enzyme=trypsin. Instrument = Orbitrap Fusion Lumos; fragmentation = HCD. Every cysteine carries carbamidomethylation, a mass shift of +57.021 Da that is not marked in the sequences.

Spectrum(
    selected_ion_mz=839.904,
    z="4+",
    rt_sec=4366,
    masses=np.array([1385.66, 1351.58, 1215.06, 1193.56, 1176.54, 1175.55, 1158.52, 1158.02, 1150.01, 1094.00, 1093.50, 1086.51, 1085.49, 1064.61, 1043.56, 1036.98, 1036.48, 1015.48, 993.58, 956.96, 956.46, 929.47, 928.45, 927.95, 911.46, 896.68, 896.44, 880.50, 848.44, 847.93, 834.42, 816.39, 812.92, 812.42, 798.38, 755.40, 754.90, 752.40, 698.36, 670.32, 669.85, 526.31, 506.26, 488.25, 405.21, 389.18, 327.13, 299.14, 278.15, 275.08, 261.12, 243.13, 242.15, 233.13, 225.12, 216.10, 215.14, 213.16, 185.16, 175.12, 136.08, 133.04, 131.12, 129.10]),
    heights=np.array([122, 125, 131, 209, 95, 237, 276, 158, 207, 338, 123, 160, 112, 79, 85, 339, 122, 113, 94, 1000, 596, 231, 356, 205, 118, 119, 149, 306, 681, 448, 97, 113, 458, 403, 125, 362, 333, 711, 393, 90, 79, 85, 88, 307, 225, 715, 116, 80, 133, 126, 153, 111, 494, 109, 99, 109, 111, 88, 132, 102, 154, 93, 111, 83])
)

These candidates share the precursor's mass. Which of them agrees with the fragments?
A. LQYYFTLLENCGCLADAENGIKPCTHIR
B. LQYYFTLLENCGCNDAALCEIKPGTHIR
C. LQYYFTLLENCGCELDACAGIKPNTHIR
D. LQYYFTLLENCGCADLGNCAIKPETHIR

Result: D, LQYYFTLLENCGCADLGNCAIKPETHIR. Matches among the b and y ions: 13 for A, 12 for B, 12 for C and 20 for D.

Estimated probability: 99%
Fragment matches: {"imm. C(cam)": 133.04, "imm. Y": 136.08, "y1+": 175.12, "TL internal": 215.14, "b2-NH3+": 225.12, "b2+": 242.15, "LE internal": 243.13, "NC internal": 275.08, "YY-CO internal": 299.14, "YY internal": 327.13, "b3+": 405.21, "y4+": 526.31, "y11++": 669.85, "y12++": 698.36, "y6+": 752.40, "y13++": 754.90, "y13++ isotope": 755.40, "b6-H2O+": 798.38, "y14++": 812.42, "y14++ isotope": 812.92, "b6+": 816.39, "y15++": 847.93, "y15++ isotope": 848.44, "y7+": 880.50, "b7-H2O+": 911.46, "y16++": 927.95, "y16++ isotope": 928.45, "b7+": 929.47, "y17++": 956.46, "y17++ isotope": 956.96, "y8+": 993.58, "y18++": 1036.48, "y9+": 1064.61, "y19++": 1093.50, "y20++": 1158.02, "y20++ isotope": 1158.52}